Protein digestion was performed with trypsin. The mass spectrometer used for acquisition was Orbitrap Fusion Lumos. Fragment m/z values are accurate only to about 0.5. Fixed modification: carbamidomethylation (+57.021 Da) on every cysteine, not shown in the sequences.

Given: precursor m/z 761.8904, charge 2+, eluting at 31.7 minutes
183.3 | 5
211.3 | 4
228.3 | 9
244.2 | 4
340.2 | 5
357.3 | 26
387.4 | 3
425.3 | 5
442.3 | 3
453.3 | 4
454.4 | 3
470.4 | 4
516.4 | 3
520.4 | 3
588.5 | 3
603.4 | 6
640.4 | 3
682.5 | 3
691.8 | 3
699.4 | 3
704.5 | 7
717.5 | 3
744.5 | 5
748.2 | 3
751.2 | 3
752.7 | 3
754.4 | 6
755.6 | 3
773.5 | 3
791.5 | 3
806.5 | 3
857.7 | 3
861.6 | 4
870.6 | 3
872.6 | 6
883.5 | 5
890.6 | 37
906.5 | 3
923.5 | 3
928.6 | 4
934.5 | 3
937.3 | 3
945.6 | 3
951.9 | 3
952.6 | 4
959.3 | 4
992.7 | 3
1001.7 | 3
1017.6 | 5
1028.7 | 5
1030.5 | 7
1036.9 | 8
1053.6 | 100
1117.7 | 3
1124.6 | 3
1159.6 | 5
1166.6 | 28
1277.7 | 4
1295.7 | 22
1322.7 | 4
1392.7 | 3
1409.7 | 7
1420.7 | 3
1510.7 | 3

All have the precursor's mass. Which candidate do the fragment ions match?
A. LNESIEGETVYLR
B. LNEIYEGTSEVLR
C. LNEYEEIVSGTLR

Answer: B

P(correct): 99%
Identified fragments: b2-NH3 at 211.3, b2 at 228.3, b3-NH3 at 340.2, b3 at 357.3, y3 at 387.4, a4 at 442.3, b4-NH3 at 453.3, b4 at 470.4, y4 at 516.4, y5 at 603.4, y6 at 704.5, a7 at 791.5, y8-H2O at 872.6, y8 at 890.6, y9 at 1053.6, y10 at 1166.6, y11-H2O at 1277.7, y11 at 1295.7, y12-NH3 at 1392.7, y12 at 1409.7